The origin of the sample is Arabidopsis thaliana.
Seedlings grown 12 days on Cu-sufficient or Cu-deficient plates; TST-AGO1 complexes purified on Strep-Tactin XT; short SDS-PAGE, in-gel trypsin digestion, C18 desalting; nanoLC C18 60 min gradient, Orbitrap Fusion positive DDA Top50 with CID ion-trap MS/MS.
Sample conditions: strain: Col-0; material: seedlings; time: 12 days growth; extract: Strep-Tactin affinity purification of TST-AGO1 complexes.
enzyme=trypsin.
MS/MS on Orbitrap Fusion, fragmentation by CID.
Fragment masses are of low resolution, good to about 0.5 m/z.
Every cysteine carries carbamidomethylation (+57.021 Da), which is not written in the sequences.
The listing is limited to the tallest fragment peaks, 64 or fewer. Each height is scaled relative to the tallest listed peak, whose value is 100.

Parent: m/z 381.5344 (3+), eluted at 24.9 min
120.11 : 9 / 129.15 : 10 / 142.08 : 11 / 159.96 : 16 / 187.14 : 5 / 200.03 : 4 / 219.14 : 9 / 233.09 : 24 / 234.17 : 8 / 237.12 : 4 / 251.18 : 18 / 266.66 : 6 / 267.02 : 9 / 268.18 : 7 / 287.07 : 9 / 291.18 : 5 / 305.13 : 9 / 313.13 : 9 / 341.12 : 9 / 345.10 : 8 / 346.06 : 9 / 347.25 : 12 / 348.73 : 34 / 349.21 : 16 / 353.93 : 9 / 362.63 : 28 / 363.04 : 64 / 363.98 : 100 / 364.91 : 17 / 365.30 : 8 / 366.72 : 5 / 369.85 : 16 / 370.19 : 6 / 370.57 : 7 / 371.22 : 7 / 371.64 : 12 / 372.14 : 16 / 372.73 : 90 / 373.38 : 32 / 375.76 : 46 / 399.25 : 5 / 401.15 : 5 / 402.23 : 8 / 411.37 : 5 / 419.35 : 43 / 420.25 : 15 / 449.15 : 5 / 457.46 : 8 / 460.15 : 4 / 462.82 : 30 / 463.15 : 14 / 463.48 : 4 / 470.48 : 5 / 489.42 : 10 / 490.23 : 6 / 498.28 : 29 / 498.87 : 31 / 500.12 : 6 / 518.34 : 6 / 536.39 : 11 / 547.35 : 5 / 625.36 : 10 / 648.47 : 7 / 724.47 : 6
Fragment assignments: 305.13 (y(3) +TGK) | 419.35 (y(4) +N) | 518.34 (y(5) +V) | 462.82 (y(8)^2+ +KYD) | 498.28 (y(9)^2+ +A) | 219.14 (b(2) +FA) | 347.25 (b(3) +K) | 625.36 (b(5) +YD) | 313.13 (b(5)^2+) | 724.47 (b(6) +V) | 363.04 (b(6)^2+) | 470.48 (b(8)^2+ +NT) | 129.15 (y(1)-18) | 187.14 (y(2)-17) | 401.15 (y(4)-18) | 402.23 (y(4)-17) | 353.93 (b(6)-18^2+) | 375.76 (p-18^3+) | 120.11 (F immonium) | 420.25 (y(4) M+1)
Peptide matches:
* FAKYDVNTGK | 0.99
Mods: none
Theoretical neutral mass: 1141.5768 Da
Precursor mass error: +4.0 ppm
Explained intensity: 34%
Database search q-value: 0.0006
Residues whose order the peaks leave open: Y4-D5, G9-K10